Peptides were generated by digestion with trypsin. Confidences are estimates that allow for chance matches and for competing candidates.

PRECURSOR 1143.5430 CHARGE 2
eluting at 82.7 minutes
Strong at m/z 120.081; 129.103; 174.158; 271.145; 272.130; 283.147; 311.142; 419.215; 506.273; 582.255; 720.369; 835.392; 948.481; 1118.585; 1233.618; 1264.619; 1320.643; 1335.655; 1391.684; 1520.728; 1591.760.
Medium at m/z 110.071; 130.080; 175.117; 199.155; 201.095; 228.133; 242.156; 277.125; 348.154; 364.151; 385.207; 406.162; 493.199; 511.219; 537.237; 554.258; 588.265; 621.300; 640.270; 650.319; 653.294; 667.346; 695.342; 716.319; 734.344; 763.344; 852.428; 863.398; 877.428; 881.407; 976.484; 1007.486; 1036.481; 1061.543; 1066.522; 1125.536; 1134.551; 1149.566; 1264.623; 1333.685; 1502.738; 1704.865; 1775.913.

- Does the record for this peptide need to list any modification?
  The answer is no.

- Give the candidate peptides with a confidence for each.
  - YFAEAIAEASDGLLDVDSPFR: 0.90

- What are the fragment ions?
  y15 at 1591.760 | y13 at 1391.684 | y12 at 1320.643 | y10 at 1118.585 | y4 at 506.273 | y14 at 1520.728 | y6 at 720.369 | y7 at 835.392 | y11 at 1233.618 | immonium F at 120.081 | b2 at 311.142 | b5 at 582.255 | y8 at 948.481 | a2 at 283.147 | y16 at 1704.865 | y5 at 621.300 | a6 at 667.346 | precursor-H2O++ at 1134.551 | y1 at 175.117 | b4 at 511.219 | a5 at 554.258 | b6 at 695.342 | FAE internal at 348.154 | AEAI internal at 385.207

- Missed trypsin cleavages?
  No site was missed.

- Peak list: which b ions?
  b2, b4, b5 and b6.

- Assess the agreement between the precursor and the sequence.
  Compared with the calculated m/z (1143.5499), the error amounts to -6.0 ppm.

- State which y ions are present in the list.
  y1, y4, y5, y6, y7, y8, y10, y11, y12, y13, y14, y15 and y16.